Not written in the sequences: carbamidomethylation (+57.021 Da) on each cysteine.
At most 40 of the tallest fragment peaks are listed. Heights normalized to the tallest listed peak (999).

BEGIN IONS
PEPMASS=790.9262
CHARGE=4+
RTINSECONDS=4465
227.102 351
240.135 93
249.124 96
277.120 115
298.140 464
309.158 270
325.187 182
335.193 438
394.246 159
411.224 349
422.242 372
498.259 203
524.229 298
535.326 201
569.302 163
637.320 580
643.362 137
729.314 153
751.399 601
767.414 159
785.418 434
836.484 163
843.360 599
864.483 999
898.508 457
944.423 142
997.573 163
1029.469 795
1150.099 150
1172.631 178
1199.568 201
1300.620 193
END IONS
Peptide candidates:
1. KVPEPEAIPPNILSYLVTGISVNCAYTSK (90%)
PTMs: only the fixed ones | Chemical formula: C143H230N34O44S | Theoretical neutral mass: 3159.6526 Da | Share of listed intensity explained: 74% | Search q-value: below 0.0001 | Species: Mus musculus | Neutral mass: 3159.676 Da | Residues the ladder does not order: K1-A7, P9-N11, L13-V17, G19-I20, S21-V22, N23-A25, T27-K29
Annotated peaks:
ion	m/z
b8	864.483
y9	1029.469
b7	751.399
y7	843.360
int PEPEAI	637.320
int PEA	298.140
y3	335.193
int IPPN	422.242
int PE	227.102
int PEAI	411.224
int PPN	309.158
y4	498.259
y11	1199.568
int PPNIL	535.326
y12	1300.620
int PNI	325.187
b11	1172.631
a8	836.484
b12^2	643.362

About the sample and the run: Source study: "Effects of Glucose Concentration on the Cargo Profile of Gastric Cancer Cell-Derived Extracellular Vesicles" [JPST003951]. Sample: Mus musculus. The sample: strain: GAN-KP gastric cancer cells; material: extracellular vesicles from conditioned medium. Digestion protease: trypsin. The mass spectrometer was Q Exactive.